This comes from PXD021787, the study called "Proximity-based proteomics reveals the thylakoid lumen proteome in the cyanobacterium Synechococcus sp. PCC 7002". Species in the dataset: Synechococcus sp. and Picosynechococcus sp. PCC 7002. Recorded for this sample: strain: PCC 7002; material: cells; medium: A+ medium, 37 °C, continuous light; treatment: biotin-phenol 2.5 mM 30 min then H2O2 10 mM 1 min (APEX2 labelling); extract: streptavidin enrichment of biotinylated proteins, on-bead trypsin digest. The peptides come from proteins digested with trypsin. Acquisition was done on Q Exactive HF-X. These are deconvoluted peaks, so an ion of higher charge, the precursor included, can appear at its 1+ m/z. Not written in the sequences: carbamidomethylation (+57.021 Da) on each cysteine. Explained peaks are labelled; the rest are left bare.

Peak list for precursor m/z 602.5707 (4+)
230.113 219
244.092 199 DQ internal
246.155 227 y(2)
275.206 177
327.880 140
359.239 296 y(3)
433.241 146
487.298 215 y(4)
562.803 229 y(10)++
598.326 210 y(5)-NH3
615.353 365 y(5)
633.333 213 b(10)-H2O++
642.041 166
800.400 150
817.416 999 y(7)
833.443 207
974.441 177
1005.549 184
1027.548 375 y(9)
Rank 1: EKRYETLSYLPPLSDQQIAR [90%]
PTMs: none
Calculated mass: 2406.2543 Da
Backbone bonds with an ion: 7 of 19
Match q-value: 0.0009
Protein: Ribulose bisphosphate carboxylase small subunit (cbbS, Q44178)
Residues: 7-26
Measured neutral mass: 2406.254 Da